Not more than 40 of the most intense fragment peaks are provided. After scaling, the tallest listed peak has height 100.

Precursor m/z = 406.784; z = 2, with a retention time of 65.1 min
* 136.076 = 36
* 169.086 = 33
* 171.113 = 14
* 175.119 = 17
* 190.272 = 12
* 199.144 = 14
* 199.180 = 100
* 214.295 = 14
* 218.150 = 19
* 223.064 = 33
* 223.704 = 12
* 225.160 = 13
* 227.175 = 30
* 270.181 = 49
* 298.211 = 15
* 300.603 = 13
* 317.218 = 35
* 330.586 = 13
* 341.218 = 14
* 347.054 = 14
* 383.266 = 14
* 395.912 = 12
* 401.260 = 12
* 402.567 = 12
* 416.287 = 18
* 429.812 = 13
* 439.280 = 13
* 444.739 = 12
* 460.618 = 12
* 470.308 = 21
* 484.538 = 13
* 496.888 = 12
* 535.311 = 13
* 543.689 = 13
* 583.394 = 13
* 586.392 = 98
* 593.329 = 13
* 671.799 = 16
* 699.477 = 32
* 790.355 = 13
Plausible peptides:
  LLAVVVAK (99%)
Modifications: none | Theoretical neutral mass: 811.5531 Da | Backbone bonds with an ion: 6 of 7 | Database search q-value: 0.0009 | Protein: Importin N-terminal domain-containing protein (CHLRE_02g084650v5, A0A2K3E0S6) | Location: 85-92 | Residues the ladder does not order: A7-K8
Interpreted peaks: a(2) 199.180, y(2) 218.150, b(2) 227.175, int. AVV 270.181, b(3) 298.211, y(3) 317.218, int. LAVV 383.266, y(4) 416.287, y(6) 586.392, y(7) 699.477

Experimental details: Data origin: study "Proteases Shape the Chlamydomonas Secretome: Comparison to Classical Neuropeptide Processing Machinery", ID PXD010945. Sample species: Chlamydomonas reinhardtii. Protease: trypsin. Tandem mass spectra were obtained on Orbitrap Fusion.